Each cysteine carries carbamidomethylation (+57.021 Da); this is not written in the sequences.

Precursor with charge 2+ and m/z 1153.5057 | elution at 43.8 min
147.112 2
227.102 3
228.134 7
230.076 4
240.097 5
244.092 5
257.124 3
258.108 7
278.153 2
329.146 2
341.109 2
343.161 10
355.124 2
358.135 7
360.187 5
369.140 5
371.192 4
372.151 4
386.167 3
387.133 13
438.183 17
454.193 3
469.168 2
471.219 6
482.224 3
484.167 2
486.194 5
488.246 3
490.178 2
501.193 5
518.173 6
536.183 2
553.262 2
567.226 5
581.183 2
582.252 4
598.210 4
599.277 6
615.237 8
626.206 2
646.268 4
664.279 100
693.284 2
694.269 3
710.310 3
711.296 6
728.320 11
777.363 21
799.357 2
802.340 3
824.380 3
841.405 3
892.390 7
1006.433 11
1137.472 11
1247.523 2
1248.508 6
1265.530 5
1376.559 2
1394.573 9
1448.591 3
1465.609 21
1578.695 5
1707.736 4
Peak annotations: 147.112 -> y1 +K; 278.153 -> y2 +M; 438.183 -> y3 +C; 567.226 -> y4 +E; 664.279 -> y5 +P; 777.363 -> y6 +L; 892.390 -> y7 +D; 1006.433 -> y8 +N; 1137.472 -> y9 +M; 1265.530 -> y10 +Q; 1394.573 -> y11 +E; 1465.609 -> y12 +A; 1578.695 -> y13 +I; 1707.736 -> y14 +E; 228.134 -> b2 +IN; 343.161 -> b3 +D; 471.219 -> b4 +Q; 599.277 -> b5 +Q; 728.320 -> b6 +E; 841.405 -> b7 +I; 646.268 -> y5-H2O; 1247.523 -> y10-H2O; 1248.508 -> y10-NH3; 1376.559 -> y11-H2O; 1448.591 -> y12-NH3; 454.193 -> b4-NH3; 582.252 -> b5-NH3; 710.310 -> b6-H2O; 711.296 -> b6-NH3; 824.380 -> b7-NH3; 227.102 -> int PE; 230.076 -> int ND; 240.097 -> int QE-H2O; 244.092 -> int DQ; 257.124 -> int QQ; 258.108 -> int QE; 329.146 -> int AEQ; 358.135 -> int NDQ; 371.192 -> int QEI; 372.151 -> int DQQ; 386.167 -> int QQE; 387.133 -> int PEC; 486.194 -> int NDQQ; 501.193 -> int DQQE; 518.173 -> int PECM
ID: INDQQEIAEQMNDLPECMK - confident, 99%
Mods: only the fixed ones
Calculated monoisotopic mass: 2305.0025 Da
Matched intensity: 87%
Protein match: ATP synthase subunit alpha (atpA, A0A0H5B643)
Position in protein: 313-331
Species: Prevotella intermedia
Measured neutral mass: 2304.997 Da
Order not shown by the fragments: I1-N2

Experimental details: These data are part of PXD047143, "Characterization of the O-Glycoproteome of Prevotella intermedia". Sample from Prevotella intermedia ATCC 25611 = DSM 20706. Recorded for this sample: strain: ATCC 25611. The protease used was trypsin. MS instrument: Orbitrap Fusion Lumos.